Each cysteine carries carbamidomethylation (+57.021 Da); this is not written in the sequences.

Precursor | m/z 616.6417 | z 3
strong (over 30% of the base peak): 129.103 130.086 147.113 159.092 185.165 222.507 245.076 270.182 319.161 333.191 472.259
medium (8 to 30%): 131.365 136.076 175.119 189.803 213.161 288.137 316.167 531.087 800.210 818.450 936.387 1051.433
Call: VLGVMALLDEEETDWK
Confidence: fairly high, 90%
Other contenders: nothing close
Modified residues: none; Formula: C82H130N18O28S; Share of listed intensity explained: 68%; Cleavages seen: 6 of 15; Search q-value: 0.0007; Protein match: Inorganic pyrophosphatase (SMACR_00229, A0A8S9A903); Measured neutral mass: 1846.903 Da
Peak labels: a2 at 185.165; y1 at 147.113; y1-H2O at 129.103; y2 at 333.191; imm W at 159.092; b3 at 270.182; DE internal at 245.076; y1-NH3 at 130.086; y2-NH3 at 316.167; b2 at 213.161; y8 at 1051.433; GVM internal at 288.137; y7 at 936.387

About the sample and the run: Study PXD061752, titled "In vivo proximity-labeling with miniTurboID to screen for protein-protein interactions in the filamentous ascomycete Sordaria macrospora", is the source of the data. Sample from Sordaria macrospora. Sample conditions: material: mycelium, biotin affinity-enriched proteins; medium: Biomalt maize medium. Enzyme used for proteolysis: trypsin. Spectrometer: Q Exactive HF. Processing: isotope clusters collapsed and converted to charge 1; other peaks left as measured.